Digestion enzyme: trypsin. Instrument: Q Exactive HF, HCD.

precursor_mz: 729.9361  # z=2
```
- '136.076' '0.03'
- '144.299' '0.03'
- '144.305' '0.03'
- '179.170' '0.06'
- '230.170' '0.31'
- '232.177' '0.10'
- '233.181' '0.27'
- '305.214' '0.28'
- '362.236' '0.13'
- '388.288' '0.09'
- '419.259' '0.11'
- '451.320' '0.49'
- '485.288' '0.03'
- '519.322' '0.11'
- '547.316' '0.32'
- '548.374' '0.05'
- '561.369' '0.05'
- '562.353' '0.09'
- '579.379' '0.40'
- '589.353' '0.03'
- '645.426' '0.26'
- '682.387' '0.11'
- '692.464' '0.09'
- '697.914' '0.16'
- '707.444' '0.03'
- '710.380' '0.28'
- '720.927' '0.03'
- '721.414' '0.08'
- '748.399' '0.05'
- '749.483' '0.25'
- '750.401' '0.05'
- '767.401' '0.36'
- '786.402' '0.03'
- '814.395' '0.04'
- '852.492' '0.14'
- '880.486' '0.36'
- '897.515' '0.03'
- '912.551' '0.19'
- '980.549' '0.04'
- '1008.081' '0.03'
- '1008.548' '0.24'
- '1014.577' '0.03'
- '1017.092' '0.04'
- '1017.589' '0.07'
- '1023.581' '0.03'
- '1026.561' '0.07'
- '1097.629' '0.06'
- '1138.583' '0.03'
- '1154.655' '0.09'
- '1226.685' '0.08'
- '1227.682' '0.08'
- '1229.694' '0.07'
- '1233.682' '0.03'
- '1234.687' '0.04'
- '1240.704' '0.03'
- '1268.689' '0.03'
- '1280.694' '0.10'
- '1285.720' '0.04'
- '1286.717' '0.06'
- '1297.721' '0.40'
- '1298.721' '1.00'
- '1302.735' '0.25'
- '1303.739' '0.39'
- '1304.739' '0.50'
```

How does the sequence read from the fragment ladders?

Precursor (2+) at m/z 729.9361: neutral mass 1457.858 Da.

With water plus a proton (19.018) as the starting point, the y ladder from the C-terminus reads:
y1 451.320: +432.302 = K(+304.21)
y2 579.379: +128.059 = Q
y3 692.464: +113.085 = L/I
y4 749.483: +57.019 = G
y5 912.551: +163.068 = Y
y7 1097.629: +185.078 = a gap that may be A + N, or G + Q (this step gives no order)
Going from the last y ion to the whole peptide (MH+): 361.24 = G with the terminal +304.21

b ions: N-terminus first, starting mass one proton (1.007):
b1 362.236: +361.229 = G with the terminal +304.21
b2 419.259: +57.023 = G
b3 547.316: +128.057 = Q
b4 710.380: +163.064 = Y
b5 767.401: +57.021 = G
b6 880.486: +113.085 = L/I
b7 1008.548: +128.062 = Q
Beyond the last b ion, up to the whole peptide (MH+, less water): 432.31 = K(+304.21)

The matching peptide is [+304.2071]-GGQYGIQK[+304.2071]; 1457.849 Da is its calculated mass. These steps cannot tell L from I.

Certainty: 0.99
Peak identities: 136.076: imm Y | 305.214: intact tag | 362.236: b1 | 419.259: b2 | 451.320: y1 | 519.322: a3 | 547.316: b3 | 561.369: y2-H2O | 562.353: y2-NH3 | 579.379: y2 | 682.387: a4 | 692.464: y3 | 710.380: b4 | 720.927: precursor-H2O++ | 721.414: precursor-NH3++ | 749.483: y4 | 767.401: b5 | 852.492: a6 | 880.486: b6 | 912.551: y5 | 980.549: a7 | 1008.548: b7 | 1023.581: y6-NH3 | 1097.629: y7